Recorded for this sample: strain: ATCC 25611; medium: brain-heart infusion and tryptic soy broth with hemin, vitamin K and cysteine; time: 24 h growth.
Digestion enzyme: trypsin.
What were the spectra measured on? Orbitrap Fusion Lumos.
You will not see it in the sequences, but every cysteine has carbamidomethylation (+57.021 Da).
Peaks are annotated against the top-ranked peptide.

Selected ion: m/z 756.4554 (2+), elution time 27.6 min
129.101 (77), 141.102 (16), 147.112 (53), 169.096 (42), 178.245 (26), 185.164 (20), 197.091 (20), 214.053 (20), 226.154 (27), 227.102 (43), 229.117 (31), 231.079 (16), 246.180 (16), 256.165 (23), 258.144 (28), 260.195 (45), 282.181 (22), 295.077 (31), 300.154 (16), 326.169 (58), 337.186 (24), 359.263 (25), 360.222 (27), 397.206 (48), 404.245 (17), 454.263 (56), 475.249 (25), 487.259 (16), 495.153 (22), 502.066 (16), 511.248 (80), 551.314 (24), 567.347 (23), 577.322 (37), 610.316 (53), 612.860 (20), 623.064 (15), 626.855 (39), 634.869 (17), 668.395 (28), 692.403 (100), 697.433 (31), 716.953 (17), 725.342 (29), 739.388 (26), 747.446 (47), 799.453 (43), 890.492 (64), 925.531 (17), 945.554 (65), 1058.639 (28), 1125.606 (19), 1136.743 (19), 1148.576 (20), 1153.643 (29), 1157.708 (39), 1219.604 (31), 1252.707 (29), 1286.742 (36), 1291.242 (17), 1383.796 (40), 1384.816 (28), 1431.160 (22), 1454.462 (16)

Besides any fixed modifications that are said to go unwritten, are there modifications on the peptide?
No, there is none to report.

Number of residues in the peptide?
It contains 13 residues.

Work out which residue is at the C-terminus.
It is lysine (K).

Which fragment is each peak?
147.112 = y1+ +K, 260.195 = y2+ +I, 359.263 = y3+ +V, 945.554 = y8+, 1058.639 = y9+ +I, 1157.708 = y10+ +V, 1286.742 = y11+ +E, 1383.796 = y12+ +P, 692.403 = y12++, 226.154 = b2+ +KP, 454.263 = b4+ +EV, 567.347 = b5+ +I, 668.395 = b6+ +T, 925.531 = b8+ +KE, 1153.643 = b10+ +VE, 577.322 = b10++, 1252.707 = b11+ +V, 626.855 = b11++, 129.101 = y1-H2O+, 634.869 = y11-H2O++, 337.186 = b3-H2O+, 747.446 = prec-H2O++, 326.169 = PEV internal

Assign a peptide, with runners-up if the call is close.
* KPEVITKEVEVIK (0.99)
Further peaks fit a co-eluting peptide: M[Oxidation]M[Oxidation]AEEPELFKEK (2+), giving 295.077 = b2+, 404.245 = y3+, 495.153 = b4+, 551.314 = y4+, 890.492 = y7+, 1148.576 = y9+